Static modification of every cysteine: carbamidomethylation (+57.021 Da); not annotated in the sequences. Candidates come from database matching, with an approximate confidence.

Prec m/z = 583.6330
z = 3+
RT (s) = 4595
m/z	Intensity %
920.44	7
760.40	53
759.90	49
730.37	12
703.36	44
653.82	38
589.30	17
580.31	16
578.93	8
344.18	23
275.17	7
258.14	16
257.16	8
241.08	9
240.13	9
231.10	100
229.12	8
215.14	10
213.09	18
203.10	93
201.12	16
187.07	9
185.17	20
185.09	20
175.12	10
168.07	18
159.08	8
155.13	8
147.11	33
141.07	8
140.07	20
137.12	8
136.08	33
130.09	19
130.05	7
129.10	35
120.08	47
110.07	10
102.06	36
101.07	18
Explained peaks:
101.07,immonium Q
102.06,immonium E
120.08,immonium F
129.10,y1-H2O
130.09,y1-NH3
141.07,int GT-H2O
147.11,y1
159.08,int GT
201.12,int VE-CO
203.10,a2
213.09,b2-H2O
229.12,int VE
231.10,b2
257.16,y2-H2O
258.14,y2-NH3
275.17,y2
344.18,b3
580.31,y5
589.30,y11^2
653.82,y12^2
703.36,y13^2
759.90,y14^2
760.40,y14^2 iso1
920.44,y9
ID: TELVETRPAGDGTFQK [0.99]
Modifications: none; Intensity explained: 77%; Precursor neutral mass: 1747.877 Da

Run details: The specimen is from Homo sapiens. The sample: material: formalin-fixed paraffin-embedded tumor tissue; clinical group: diffuse large B-cell lymphoma; mixed: patient tumor and super-SILAC cell line standard; extract: tryptic peptides, strong anion exchange fractionation. Fragmentation technique: HCD.